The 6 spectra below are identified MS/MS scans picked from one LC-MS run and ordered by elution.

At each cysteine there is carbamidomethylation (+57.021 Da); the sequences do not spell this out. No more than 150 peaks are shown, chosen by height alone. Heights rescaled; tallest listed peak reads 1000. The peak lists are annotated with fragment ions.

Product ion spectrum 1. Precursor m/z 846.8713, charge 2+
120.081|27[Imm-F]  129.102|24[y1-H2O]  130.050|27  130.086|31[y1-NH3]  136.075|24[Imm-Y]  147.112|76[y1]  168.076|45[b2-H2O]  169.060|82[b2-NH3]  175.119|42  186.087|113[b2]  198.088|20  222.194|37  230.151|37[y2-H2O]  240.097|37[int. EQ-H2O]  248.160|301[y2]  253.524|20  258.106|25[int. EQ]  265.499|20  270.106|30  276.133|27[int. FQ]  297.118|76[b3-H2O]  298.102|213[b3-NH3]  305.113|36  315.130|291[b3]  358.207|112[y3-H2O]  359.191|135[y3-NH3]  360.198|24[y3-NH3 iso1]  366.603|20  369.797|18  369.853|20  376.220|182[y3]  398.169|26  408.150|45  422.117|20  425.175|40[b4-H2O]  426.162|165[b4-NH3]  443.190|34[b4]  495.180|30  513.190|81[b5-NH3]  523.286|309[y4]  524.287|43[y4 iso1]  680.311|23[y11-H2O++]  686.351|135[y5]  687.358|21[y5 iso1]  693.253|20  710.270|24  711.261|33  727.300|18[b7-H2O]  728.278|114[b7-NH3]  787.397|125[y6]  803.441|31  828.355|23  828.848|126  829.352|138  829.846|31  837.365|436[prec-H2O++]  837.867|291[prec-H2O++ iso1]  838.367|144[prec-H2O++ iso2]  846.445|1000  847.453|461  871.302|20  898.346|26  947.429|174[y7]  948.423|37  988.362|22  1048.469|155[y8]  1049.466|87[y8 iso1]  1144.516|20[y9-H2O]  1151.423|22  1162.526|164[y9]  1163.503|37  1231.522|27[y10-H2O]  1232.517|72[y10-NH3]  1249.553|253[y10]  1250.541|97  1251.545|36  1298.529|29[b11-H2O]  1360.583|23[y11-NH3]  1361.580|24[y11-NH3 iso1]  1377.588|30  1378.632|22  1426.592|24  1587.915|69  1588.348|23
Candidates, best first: {"QGEQSNTCTYFQTK as its M+1 isotope": "high"}
Bond coverage: 12 of 13; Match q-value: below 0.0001; Precursor neutral mass: 1691.728 Da (M+1 peak); Residues the ladder does not order: Q1-G2

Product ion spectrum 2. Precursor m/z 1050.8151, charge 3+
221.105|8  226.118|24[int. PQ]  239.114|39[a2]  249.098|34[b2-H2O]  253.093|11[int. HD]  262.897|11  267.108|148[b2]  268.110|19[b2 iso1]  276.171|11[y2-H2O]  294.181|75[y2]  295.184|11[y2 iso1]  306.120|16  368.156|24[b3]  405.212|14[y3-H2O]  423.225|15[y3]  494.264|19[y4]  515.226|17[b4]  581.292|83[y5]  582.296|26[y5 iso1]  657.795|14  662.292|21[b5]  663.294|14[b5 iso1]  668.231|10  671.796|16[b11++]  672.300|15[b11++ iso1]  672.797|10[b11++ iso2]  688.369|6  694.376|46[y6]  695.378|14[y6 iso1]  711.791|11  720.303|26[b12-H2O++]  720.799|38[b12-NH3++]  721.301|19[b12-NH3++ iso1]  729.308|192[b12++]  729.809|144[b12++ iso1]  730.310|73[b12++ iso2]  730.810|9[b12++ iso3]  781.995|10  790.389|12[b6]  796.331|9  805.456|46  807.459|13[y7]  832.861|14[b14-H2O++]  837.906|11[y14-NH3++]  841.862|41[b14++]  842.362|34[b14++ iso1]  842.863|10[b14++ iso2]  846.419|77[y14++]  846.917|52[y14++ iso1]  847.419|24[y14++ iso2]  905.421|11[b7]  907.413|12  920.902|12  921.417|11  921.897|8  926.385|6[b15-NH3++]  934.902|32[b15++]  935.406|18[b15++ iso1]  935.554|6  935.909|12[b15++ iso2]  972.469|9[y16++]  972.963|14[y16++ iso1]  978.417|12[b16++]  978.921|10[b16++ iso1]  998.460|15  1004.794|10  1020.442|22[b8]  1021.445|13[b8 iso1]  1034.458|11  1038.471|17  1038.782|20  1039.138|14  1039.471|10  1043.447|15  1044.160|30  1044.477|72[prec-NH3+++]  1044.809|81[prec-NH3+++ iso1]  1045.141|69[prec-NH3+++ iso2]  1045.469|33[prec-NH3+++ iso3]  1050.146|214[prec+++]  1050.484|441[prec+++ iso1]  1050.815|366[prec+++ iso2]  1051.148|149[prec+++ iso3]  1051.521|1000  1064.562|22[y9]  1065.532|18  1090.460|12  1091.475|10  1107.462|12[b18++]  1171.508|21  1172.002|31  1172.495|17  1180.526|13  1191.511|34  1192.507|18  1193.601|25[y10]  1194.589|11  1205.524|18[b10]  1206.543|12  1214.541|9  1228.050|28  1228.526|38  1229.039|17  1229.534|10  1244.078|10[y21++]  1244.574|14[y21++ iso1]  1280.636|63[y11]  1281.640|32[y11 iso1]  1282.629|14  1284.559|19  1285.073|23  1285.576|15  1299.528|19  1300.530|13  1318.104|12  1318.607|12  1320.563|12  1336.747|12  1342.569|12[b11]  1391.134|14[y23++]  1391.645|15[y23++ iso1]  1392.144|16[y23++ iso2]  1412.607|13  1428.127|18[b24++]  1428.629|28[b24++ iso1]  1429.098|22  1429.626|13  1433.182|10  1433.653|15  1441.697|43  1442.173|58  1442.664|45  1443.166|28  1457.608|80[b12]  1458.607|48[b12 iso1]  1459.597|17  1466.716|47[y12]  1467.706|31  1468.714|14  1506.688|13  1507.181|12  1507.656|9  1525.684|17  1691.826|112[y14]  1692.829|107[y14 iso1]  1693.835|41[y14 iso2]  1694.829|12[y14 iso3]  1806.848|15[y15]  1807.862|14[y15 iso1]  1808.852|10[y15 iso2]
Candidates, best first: {"HETFFKDDANHDPQWSEEQIISAEFK as its M+2 isotope": "high"}
Bond coverage: 21 of 25; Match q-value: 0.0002; Precursor neutral mass: 3149.423 Da (M+2 peak); Residues the ladder does not order: H1-E2, A9-N10, P13-Q14, F25-K26

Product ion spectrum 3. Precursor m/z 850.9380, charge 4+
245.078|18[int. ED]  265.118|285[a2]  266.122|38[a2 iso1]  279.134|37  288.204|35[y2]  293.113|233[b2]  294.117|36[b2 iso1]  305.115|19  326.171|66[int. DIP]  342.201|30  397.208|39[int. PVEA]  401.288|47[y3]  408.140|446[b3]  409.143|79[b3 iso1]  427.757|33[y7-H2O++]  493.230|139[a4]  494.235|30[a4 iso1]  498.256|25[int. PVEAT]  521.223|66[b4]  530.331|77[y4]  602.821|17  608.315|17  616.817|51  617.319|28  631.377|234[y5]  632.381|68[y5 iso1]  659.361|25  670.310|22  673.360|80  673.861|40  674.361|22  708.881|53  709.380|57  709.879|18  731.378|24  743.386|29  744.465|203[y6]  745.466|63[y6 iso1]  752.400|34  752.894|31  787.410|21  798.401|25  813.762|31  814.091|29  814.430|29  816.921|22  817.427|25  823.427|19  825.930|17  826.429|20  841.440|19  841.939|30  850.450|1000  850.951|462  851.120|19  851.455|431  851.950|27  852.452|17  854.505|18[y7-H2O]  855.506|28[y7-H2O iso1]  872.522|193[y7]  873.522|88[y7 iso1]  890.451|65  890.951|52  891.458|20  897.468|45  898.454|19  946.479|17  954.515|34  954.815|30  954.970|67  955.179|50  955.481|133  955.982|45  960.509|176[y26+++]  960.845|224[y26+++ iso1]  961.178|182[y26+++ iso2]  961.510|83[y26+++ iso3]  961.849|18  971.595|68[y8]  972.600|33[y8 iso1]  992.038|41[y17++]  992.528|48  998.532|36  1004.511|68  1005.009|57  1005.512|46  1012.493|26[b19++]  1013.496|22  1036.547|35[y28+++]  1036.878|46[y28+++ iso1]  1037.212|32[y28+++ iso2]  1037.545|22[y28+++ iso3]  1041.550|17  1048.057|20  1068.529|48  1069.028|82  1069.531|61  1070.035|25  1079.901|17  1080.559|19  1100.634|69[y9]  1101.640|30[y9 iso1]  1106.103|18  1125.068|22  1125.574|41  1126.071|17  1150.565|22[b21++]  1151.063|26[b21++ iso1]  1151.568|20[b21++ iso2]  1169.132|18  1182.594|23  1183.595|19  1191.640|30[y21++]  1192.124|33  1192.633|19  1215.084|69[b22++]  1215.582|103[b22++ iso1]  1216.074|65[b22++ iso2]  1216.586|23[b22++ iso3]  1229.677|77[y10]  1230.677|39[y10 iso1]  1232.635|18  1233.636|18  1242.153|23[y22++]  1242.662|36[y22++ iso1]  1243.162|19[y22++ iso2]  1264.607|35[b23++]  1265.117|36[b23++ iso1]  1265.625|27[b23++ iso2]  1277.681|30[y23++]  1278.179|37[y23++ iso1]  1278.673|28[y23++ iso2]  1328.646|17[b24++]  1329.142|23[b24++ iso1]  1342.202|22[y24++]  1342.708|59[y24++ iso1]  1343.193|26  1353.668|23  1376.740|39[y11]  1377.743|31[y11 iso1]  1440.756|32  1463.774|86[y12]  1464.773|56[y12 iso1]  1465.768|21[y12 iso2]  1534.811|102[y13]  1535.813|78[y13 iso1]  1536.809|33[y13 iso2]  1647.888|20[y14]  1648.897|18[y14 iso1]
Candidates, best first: {"YEDIPVEATGDKVPTHIASFEEVQLTELIR as its M+1 isotope": "high"}
Bond coverage: 21 of 29; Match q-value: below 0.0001; Precursor neutral mass: 3399.723 Da (M+1 peak); Residues the ladder does not order: Y1-E2, P5-V6, G10-V13, P14-H16, I29-R30

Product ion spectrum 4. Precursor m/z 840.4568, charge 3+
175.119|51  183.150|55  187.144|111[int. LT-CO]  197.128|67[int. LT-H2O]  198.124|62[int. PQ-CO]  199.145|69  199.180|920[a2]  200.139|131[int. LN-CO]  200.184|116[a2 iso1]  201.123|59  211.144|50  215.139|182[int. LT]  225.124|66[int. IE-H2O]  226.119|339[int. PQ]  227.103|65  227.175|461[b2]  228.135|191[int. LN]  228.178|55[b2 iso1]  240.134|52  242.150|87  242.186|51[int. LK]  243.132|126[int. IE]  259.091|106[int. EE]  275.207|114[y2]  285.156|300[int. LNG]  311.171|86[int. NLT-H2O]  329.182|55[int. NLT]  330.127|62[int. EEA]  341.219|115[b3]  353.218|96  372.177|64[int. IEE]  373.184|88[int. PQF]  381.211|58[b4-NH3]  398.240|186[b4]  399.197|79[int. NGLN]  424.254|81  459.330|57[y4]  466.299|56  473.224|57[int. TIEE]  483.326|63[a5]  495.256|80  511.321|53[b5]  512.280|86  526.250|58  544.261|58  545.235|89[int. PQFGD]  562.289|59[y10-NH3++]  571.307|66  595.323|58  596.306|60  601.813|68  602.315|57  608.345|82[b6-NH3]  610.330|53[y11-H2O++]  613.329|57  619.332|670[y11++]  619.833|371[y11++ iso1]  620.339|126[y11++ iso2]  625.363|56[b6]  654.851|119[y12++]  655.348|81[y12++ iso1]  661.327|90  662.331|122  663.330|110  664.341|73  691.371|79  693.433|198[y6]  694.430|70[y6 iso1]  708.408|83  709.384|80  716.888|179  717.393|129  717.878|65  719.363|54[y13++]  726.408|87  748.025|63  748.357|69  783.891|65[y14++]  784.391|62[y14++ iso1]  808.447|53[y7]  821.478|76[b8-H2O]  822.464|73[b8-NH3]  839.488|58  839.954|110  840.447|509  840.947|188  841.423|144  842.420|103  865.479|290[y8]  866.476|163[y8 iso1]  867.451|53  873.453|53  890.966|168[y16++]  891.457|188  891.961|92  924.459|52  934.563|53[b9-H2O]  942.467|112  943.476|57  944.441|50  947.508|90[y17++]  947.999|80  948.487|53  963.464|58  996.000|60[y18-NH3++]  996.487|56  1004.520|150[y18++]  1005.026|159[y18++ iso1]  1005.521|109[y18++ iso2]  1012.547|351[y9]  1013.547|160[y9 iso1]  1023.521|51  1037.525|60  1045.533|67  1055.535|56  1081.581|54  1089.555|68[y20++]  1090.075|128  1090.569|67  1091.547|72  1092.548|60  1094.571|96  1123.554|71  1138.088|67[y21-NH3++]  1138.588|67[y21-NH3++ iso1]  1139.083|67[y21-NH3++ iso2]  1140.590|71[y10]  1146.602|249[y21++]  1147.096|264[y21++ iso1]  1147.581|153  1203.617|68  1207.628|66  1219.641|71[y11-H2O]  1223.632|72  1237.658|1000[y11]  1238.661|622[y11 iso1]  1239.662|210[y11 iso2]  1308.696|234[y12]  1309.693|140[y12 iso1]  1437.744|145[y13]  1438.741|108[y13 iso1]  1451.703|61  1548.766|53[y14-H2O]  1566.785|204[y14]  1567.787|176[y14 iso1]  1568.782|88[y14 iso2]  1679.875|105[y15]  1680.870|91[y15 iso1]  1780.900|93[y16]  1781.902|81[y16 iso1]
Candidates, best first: {"LLNGLNLTIEEAPQFGDFSALKK as its M+1 isotope": "high"}
Bond coverage: 18 of 22; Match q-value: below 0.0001; Precursor neutral mass: 2518.349 Da (M+1 peak); Residues the ladder does not order: F18-S19, A20-L21

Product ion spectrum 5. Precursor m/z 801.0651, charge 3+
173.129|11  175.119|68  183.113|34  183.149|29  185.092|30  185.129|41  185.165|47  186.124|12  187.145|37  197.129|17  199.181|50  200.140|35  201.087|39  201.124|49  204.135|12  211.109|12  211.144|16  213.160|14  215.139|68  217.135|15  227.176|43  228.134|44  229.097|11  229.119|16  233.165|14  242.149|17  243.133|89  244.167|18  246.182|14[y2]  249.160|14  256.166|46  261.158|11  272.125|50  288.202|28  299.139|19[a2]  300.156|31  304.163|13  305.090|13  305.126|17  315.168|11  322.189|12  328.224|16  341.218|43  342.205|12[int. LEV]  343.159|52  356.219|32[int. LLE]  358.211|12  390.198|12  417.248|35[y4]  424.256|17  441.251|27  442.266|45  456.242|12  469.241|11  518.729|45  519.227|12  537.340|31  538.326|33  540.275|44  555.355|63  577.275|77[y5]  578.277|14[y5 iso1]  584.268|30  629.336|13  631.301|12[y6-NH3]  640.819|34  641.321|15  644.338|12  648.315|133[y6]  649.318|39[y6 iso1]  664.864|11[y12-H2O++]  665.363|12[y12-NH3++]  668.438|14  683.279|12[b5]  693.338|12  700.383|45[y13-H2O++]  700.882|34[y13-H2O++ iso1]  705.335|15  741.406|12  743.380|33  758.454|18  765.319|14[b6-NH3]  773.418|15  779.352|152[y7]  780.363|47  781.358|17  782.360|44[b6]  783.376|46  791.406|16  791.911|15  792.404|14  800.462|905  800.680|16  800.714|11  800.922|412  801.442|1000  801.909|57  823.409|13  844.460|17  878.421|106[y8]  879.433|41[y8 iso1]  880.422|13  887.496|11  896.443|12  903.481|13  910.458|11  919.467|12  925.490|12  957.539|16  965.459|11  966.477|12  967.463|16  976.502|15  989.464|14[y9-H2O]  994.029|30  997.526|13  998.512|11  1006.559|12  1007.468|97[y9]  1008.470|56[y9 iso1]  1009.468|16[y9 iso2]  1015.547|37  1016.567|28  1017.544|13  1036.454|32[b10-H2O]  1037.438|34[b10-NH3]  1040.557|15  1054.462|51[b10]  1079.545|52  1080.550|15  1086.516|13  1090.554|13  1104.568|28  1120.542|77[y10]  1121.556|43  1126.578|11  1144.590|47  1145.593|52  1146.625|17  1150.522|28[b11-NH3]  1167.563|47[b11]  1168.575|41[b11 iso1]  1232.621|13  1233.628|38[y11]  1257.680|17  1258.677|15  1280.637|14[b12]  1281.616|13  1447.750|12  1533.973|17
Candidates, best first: {"YYQNNVGGSAILLEVMACNGVK as its M+1 isotope": "high"}
Bond coverage: 12 of 21; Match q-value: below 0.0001; Precursor neutral mass: 2400.173 Da (M+1 peak); Residues the ladder does not order: Y1-N5, G7-A10, N19-G20, V21-K22

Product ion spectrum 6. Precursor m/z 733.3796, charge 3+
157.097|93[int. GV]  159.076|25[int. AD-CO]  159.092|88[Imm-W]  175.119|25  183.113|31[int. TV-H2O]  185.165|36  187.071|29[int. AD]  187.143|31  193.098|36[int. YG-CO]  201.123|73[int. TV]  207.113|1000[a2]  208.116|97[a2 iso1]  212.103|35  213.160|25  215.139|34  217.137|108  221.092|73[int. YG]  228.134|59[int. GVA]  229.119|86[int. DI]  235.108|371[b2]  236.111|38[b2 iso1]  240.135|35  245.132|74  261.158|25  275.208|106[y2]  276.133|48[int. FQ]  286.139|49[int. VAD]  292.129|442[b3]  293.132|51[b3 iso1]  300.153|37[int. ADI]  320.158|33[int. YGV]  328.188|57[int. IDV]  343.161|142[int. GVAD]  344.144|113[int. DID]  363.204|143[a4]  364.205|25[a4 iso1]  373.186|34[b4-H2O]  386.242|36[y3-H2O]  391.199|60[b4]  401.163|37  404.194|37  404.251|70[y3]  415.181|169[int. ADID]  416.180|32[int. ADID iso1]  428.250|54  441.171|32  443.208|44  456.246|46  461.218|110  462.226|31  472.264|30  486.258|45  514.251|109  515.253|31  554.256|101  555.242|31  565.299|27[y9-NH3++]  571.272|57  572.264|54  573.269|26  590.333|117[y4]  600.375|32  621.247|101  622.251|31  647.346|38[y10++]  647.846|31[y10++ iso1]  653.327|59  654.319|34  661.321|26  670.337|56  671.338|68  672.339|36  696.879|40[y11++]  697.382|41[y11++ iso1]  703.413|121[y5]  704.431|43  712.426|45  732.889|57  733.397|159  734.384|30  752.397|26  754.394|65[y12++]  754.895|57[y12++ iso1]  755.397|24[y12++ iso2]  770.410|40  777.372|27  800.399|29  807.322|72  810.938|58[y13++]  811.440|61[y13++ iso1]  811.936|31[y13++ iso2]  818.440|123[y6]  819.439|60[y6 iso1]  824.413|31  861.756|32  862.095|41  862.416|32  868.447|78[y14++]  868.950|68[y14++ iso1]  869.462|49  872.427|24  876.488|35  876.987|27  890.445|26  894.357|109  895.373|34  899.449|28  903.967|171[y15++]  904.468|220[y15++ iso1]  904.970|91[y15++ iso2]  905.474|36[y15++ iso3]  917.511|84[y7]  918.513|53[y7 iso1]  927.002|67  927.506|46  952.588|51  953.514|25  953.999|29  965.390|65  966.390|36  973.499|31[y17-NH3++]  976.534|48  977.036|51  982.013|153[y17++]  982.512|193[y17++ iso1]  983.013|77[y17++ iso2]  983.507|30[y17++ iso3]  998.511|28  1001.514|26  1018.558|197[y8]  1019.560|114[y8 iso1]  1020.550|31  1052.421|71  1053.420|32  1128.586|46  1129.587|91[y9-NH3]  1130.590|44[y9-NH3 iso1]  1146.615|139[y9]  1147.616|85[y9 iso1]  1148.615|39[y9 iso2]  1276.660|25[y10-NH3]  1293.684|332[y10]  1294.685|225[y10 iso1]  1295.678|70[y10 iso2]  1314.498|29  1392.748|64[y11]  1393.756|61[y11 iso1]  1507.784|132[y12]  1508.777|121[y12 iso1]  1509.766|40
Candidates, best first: {"AYGVADIDVFQTVDLWEKK as its M+1 isotope": "high"}
Bond coverage: 16 of 18; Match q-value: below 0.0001; Precursor neutral mass: 2197.117 Da (M+1 peak); Residues the ladder does not order: A1-Y2

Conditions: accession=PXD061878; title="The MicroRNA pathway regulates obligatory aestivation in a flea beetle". The material is from Psylliodes chrysocephalus. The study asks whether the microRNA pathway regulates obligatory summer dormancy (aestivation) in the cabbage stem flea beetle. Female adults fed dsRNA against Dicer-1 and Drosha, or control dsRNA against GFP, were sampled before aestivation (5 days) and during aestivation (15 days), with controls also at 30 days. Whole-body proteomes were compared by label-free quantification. Experimental condition: material: whole body, adult females (pool of 4). The sample was digested using trypsin. Data were collected with HCD fragmentation on Q Exactive.